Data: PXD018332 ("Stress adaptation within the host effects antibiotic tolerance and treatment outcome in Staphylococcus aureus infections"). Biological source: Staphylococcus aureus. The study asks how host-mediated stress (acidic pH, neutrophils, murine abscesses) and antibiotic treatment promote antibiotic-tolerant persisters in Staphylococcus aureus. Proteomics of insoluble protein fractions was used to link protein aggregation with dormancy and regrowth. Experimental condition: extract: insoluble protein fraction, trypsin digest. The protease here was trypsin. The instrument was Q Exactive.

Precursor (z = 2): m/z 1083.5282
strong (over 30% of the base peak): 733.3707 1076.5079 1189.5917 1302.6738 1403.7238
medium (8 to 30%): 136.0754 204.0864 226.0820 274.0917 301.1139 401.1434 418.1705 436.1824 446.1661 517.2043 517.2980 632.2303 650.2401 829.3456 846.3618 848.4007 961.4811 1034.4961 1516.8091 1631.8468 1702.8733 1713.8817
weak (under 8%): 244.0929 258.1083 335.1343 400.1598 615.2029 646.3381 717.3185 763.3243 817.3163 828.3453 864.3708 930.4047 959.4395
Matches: {"ENGYADLTIIDLDSEQEIK": "confident"}
Elemental formula: C93H148N22O37
Mass error: +2.0 ppm
Matched intensity: 80%
Measured neutral mass: 2165.042 Da
Order not shown by the fragments: E1-N2, Q16-K19
Peak assignments: imm Y at 136.0754 | b2-H2O at 226.0820 | b2 at 244.0929 | internal-EQ at 258.1083 | b3 at 301.1139 | internal-NGY at 335.1343 | b4-H2O at 446.1661 | b5-H2O at 517.2043 | y4 at 517.2980 | b6-H2O at 632.2303 | y5 at 646.3381 | b6 at 650.2401 | y6 at 733.3707 | b7 at 763.3243 | b8-H2O at 846.3618 | y7 at 848.4007 | b8 at 864.3708 | b9-H2O at 959.4395 | y8 at 961.4811 | y9 at 1076.5079 | y10 at 1189.5917 | y11 at 1302.6738 | y12 at 1403.7238 | y13 at 1516.8091 | y14 at 1631.8468 | y15 at 1702.8733